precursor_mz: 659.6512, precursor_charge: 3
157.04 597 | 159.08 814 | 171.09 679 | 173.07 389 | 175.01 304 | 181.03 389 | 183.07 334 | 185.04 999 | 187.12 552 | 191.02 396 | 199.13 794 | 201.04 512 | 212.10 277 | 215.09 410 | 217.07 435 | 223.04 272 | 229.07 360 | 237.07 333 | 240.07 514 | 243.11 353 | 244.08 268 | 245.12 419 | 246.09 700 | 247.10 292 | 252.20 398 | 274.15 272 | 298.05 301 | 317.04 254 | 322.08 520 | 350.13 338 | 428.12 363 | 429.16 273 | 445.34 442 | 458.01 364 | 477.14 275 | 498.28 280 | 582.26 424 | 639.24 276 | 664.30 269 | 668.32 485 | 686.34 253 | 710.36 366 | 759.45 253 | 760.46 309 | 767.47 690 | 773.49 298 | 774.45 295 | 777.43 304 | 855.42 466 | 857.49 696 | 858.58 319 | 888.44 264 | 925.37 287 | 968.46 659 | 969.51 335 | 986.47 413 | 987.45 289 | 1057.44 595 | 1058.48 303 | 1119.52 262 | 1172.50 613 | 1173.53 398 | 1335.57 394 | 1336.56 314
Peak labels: y1 +R[+10.0083] 185.04 | y2 +L 298.05 | y3 +F 445.34 | y4 +H 582.26 | y5 +Q 710.36 | y6 +F 857.49 | y7 +E 986.47 | y8 +A 1057.44 | y9 +D 1172.50 | y10 +Y 1335.57 | y10++ 668.32 | y12++ +PT 767.47 | b2 +GT 159.08 | b3-H2O 240.07 | y3++ or b5++ 223.04 | y6 isotope 858.58 | y7 isotope 987.45 | y8 isotope 1058.48 | y9 isotope 1173.53 | y10 isotope 1336.56
Leading candidate: GTVGEPTYDAEFQHFLR[+10.0083]
Reliability: very high
Close rivals: none
Molecular formula: C83[13C]6H127N19[15N]4O28 | Calculated mass: 1975.9304 Da | Precursor error: +0.7 ppm | Cleavages seen: 12 of 16 | Precursor neutral mass: 1975.932 Da

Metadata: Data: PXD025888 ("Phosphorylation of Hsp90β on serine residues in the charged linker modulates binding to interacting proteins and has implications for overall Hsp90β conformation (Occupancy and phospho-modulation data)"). The biological source of the sample is Homo sapiens. Spectra were acquired on Orbitrap Fusion. Fragment masses are of low resolution, good to about 0.5 m/z.